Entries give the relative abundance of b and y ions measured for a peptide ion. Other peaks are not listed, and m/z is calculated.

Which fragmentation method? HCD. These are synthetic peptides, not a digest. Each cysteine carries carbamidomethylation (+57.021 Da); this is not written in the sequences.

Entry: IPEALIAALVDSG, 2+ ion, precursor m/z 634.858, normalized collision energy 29
<pre>
163.071,51 [y2]
211.144,6 [b2]
278.098,23 [y3]
340.187,2 [b3]
377.167,7 [y4]
411.224,23 [b4]
490.251,4 [y5]
524.308,36 [b5]
561.288,1 [y6]
632.325,2 [y7]
637.392,19 [b6]
708.429,23 [b7]
779.466,100 [b8]
892.550,42 [b9]
991.619,5 [b10]
1106.646,6 [b11]
</pre>

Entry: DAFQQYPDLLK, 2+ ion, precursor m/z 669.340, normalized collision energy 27
<pre>
147.113,17 [y1]
187.071,23 [b2]
260.197,13 [y2]
293.184,1 [y5++]
334.140,33 [b3]
373.281,10 [y3]
374.716,1 [y6++]
438.745,1 [y7++]
462.198,17 [b4]
488.308,6 [y4]
502.774,17 [y8++]
576.308,35 [y9++]
585.361,100 [y5]
590.257,17 [b5]
611.827,1 [y10++]
748.424,99 [y6]
753.320,12 [b6]
876.483,84 [y7]
1004.541,42 [y8]
1078.484,2 [b9]
1151.609,11 [y9]
1191.568,2 [b10]
</pre>

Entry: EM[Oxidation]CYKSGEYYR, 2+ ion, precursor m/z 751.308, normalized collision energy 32
<pre>
175.119,14 [y1]
277.085,12 [b2]
338.182,7 [y2]
437.116,7 [b3]
451.722,8 [y7++]
501.246,19 [y3]
533.254,4 [y8++]
600.179,2 [b4]
613.269,31 [y9++]
630.288,3 [y4]
686.787,12 [y10++]
687.310,36 [y5]
774.342,100 [y6]
902.437,53 [y7]
1001.370,2 [b8]
1065.500,36 [y8]
1225.531,28 [y9]
</pre>

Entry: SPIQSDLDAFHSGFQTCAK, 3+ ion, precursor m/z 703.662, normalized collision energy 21
<pre>
147.113,3 [y1]
185.092,25 [b2]
218.150,2 [y2]
298.176,29 [b3]
426.235,28 [b4]
479.228,4 [y4]
513.267,5 [b5]
518.237,13 [y9++]
591.772,5 [y10++]
606.288,21 [b11++]
607.287,3 [y5]
627.290,27 [y11++]
628.294,10 [b6]
649.804,11 [b12++]
678.315,2 [b13++]
684.804,5 [y12++]
741.346,17 [y13++]
751.849,2 [b14++]
754.355,2 [y6]
798.859,16 [y14++]
811.377,11 [y7]
842.375,100 [y15++]
856.405,9 [b8]
898.409,48 [y8]
906.404,81 [y16++]
927.442,4 [b9]
962.947,43 [y17++]
1035.468,4 [y9]
1074.510,4 [b10]
</pre>

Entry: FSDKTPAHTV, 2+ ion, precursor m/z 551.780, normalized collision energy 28
<pre>
110.071,24 [imm H]
118.086,2 [y1]
219.134,45 [y2]
235.108,23 [b2]
350.135,12 [b3]
356.193,20 [y3]
377.216,7 [y7++]
427.230,3 [y4]
434.730,15 [y8++]
442.717,81 [b8++]
478.246,50 [y9++]
493.241,100 [b9++]
524.283,52 [y5]
579.277,32 [b5]
625.330,42 [y6]
676.330,2 [b6]
747.367,44 [b7]
753.425,15 [y7]
868.452,29 [y8]
884.426,34 [b8]
955.484,20 [y9]
</pre>

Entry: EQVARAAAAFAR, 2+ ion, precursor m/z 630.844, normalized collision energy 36
<pre>
175.119,94 [y1]
246.156,4 [y2]
258.108,51 [b2]
357.177,25 [b3]
399.217,5 [b8++]
464.262,14 [y4]
535.299,16 [y5]
566.323,46 [y11++]
584.315,100 [b5]
606.336,18 [y6]
677.373,50 [y7]
797.426,14 [b8]
868.464,44 [b9]
1015.532,25 [b10]
1086.569,24 [b11]
</pre>

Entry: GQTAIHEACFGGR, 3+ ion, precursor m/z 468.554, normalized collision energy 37
<pre>
175.119,17 [y1]
186.087,32 [b2]
218.619,1 [y4++]
232.140,5 [y2]
287.135,4 [b3]
289.162,37 [y3]
298.634,1 [y5++]
436.230,40 [y4]
467.203,68 [y8++]
523.745,6 [y9++]
559.264,1 [y10++]
596.261,36 [y5]
609.788,3 [y11++]
667.298,87 [y6]
796.341,100 [y7]
933.400,49 [y8]
1046.484,6 [y9]
</pre>